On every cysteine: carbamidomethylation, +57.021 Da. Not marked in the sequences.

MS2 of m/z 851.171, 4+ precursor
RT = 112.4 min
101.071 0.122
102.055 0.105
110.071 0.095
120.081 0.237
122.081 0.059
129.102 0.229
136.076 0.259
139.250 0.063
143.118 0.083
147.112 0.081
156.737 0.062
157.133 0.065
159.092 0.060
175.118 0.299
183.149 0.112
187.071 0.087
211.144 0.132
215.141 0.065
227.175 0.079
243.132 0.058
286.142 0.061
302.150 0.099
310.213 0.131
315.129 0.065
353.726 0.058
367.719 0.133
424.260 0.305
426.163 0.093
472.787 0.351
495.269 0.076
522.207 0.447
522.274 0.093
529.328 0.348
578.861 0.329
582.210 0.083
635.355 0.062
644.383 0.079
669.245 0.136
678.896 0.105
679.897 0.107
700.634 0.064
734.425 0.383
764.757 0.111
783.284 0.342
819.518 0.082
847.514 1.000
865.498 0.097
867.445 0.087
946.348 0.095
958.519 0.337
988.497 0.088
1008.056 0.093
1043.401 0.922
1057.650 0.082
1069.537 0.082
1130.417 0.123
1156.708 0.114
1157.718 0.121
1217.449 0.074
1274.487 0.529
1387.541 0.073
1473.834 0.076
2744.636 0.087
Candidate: RLHDLVLPLVMSVQQGEVLGSSPYNSSCCR [very strong, 99%]
Mods: only the fixed ones; Elemental formula: C144H237N43O46S3; Cleavages seen: 18 of 29; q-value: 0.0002; Protein match: Proline-, glutamic acid- and leucine-rich protein 1 (Pelp1, Q9DBD5); Residues: 548-577; Observed mass: 3400.655 Da; Stretches of unproven order: R1-D4, S12-Q15, G16-E17, G20-S22, S27-C29
What each peak is: 101.071 [immonium Q], 102.055 [immonium E], 110.071 [immonium H], 136.076 [immonium Y], 175.118 [y1], 183.149 [internal LP-CO], 187.071 [internal GE], 211.144 [internal LP], 310.213 [internal VLP], 315.129 [internal QGE], 367.719 [b6++], 424.260 [b7++], 472.787 [b8++], 522.207 [y8++], 522.274 [b4], 529.328 [b9++], 578.861 [b10++], 582.210 [y4], 635.355 [b5], 644.383 [b11++], 669.245 [y5], 678.896 [b12-H2O++], 734.425 [b6], 783.284 [y6], 819.518 [a7], 847.514 [b7], 865.498 [b15++], 946.348 [y7], 958.519 [b17++], 1008.056 [b18++], 1043.401 [y8], 1057.650 [b9], 1156.708 [b10], 1157.718 [b10 isotope], 1274.487 [y11]

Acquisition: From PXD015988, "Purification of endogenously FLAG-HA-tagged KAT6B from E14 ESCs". The sample comes from Mus musculus. Recorded for this sample: strain: E14 embryonic stem cells; material: nuclear extract; genotype: endogenous N-terminal FLAG-HA-tagged Kat6b; treatment: FLAG affinity purification, bait KAT6B; extract: anti-FLAG pull-down eluate, in-gel trypsin digest. The peptides result from digestion with trypsin. MS/MS on Orbitrap Fusion Lumos, fragmentation by HCD.